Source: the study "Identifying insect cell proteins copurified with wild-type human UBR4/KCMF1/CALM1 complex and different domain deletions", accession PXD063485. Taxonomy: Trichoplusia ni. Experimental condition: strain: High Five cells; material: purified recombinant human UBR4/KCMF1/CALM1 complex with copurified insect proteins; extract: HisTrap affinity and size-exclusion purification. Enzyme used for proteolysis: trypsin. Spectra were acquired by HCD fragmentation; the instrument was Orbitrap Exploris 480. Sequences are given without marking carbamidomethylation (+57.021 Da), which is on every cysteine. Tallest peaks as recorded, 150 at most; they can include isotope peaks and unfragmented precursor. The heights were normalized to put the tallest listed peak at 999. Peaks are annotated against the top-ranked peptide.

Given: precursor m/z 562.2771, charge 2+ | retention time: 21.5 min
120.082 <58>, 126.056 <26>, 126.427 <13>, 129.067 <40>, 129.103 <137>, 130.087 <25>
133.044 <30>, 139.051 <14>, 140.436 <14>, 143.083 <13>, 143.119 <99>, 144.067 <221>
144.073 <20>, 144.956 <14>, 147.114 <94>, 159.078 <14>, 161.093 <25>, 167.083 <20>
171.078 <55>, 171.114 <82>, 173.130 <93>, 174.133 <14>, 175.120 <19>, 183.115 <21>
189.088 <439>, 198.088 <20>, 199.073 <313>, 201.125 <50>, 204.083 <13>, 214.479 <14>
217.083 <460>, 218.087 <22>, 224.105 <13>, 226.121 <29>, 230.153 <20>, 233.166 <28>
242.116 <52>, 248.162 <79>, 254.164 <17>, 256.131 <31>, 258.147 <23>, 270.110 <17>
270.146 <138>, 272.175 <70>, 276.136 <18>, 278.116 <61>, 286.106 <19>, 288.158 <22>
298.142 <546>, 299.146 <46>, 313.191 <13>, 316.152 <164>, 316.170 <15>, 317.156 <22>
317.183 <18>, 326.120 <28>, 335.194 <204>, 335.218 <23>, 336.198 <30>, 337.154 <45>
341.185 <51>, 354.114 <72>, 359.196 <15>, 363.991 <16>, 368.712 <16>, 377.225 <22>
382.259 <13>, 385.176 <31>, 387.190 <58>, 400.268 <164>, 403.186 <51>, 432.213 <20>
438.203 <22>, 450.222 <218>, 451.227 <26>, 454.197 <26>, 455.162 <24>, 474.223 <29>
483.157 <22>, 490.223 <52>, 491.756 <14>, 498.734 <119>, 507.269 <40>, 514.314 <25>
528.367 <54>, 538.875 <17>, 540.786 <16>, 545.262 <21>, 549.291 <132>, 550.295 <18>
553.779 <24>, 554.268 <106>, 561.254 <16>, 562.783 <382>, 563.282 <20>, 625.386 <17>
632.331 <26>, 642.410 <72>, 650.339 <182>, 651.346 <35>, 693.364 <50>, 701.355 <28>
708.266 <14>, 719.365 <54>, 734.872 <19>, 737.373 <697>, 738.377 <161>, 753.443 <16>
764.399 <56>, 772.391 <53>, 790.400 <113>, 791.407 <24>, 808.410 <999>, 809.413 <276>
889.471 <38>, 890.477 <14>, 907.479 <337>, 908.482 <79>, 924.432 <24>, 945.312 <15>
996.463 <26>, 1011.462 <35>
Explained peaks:
  147.114 y1 +K
  248.162 y2 +T
  335.194 y3 +S
  450.222 y4 +D
  549.291 y5 +V
  650.339 y6 +T
  737.373 y7 +S
  808.410 y8 +A
  907.479 y9 +V
  217.083 b2 +DT
  316.152 b3 +V
  387.190 b4 +A
  474.223 b5 +S
  129.103 y1-18
  130.087 y1-17
  230.153 y2-18
  317.183 y3-18
  432.213 y4-18
  632.331 y6-18
  719.365 y7-18
  790.400 y8-18
  889.471 y9-18
  199.073 b2-18
  298.142 b3-18
  189.088 a2
  288.158 a3
  359.196 a4
  143.119 int(VA-28)
  159.078 int(AS)
  171.114 int(VA)
  173.130 int(TV-28)
  183.115 int(TV-18)
  201.125 int(TV)
  258.147 int(VAS)
  403.186 int(STVD)
  174.133 int(TV-28) iso1
  218.087 b2 iso1
  299.146 b3-18 iso1
  317.156 b3 iso1
  336.198 y3 iso1
  451.227 y4 iso1
  550.295 y5 iso1
  651.346 y6 iso1
  738.377 y7 iso1
  791.407 y8-18 iso1
  809.413 y8 iso1
  890.477 y9-18 iso1
  908.482 y9 iso1
Peptide: DTVASTVDSTK (almost certain)
Modified residues: none; Molecular formula: C45H78N12O21; Calculated monoisotopic mass: 1122.5404 Da; Precursor mass error: -0.7 ppm; Matched intensity: 68%; Cleavages seen: 9 of 10; Taxon: Trichoplusia ni; Order taken from the database: D1-T2